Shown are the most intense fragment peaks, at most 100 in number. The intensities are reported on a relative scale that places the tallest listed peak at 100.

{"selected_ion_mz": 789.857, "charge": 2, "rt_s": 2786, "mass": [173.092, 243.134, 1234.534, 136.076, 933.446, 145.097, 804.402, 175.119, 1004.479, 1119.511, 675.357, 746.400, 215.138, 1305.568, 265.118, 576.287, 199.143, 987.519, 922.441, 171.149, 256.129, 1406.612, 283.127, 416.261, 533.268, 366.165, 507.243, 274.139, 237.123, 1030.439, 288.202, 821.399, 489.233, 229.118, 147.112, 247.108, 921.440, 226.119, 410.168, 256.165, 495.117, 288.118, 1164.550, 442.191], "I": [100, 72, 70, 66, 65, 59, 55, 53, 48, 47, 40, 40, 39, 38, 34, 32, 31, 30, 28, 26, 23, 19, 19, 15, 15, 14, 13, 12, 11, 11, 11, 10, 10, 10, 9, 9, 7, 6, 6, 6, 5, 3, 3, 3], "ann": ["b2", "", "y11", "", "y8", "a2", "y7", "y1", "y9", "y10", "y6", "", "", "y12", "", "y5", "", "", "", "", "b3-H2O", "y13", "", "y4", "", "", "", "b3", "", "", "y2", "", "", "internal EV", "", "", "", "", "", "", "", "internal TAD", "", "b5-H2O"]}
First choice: TATADDAQ[Deamidated]EVC[Carbamidomethyl]GAIR (secure)
Mods: deamidation on Q8 and carbamidomethylation on C11 | Monoisotopic mass: 1577.6992 Da | Matched intensity: 57% | Bonds covered: 12 of 14 | Observed mass: 1577.699 Da

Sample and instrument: Digestion of the proteins employed trypsin. The mass spectrometer was Q Exactive.